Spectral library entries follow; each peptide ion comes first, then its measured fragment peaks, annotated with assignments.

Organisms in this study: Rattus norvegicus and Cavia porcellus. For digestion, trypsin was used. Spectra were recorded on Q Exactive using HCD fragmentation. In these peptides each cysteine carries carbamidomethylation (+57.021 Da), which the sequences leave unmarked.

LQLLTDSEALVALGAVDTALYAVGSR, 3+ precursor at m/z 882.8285
185.130   0.11 = int(AL)
197.129   0.10
201.124   0.07
225.124   0.12 = b2-NH3
242.151   0.82 = b2
262.151   0.09 = y2
270.109   0.08 = int(SEA-H2O)
284.198   0.08 = int(ALV)
288.119   0.10 = int(SEA)
302.147   0.08 = y3-NH3
313.187   0.09 = int(ALGA)
319.173   0.30 = y3
343.163   0.09 = int(GAVD)
348.192   0.07 = int(ALY)
355.235   0.50 = b3
401.209   0.12
418.243   0.18 = y4
468.319   0.08 = b4
486.259   0.15
489.281   0.35 = y5
542.799   0.10
571.310   0.08
592.340   0.13
599.270   0.10
617.279   0.14
627.856   0.10
628.340   0.07
635.313   0.09 = y6-NH3
652.344   0.63 = y6
684.392   0.12 = b6
712.353   0.12
730.360   0.16
765.429   0.53 = y7
770.372   0.08
771.386   0.20
787.389   0.09
811.423   0.07
836.466   0.38 = y8
841.414   0.07
843.443   0.13
858.424   0.12
893.487   0.07
900.469   0.21 = b8
919.499   0.07 = y9-H2O
926.498   0.07
937.515   0.70 = y9
942.510   0.07
943.512   0.09 = a9
953.498   0.20 = b9-H2O
971.505   0.58 = b9
973.498   0.08
1013.552   0.08
1034.530   0.09 = y10-H2O
1052.543   1.00 = y10
1066.579   0.14 = b10-H2O
1084.593   0.35 = b10
1151.611   0.49 = y11
1183.657   0.08 = b11
1222.649   0.30 = y12
1254.701   0.10 = b12
1261.658   0.10 = y13-H2O
1279.668   0.99 = y13
1392.753   0.19 = y14
1463.788   0.15 = y15
Probability: 99%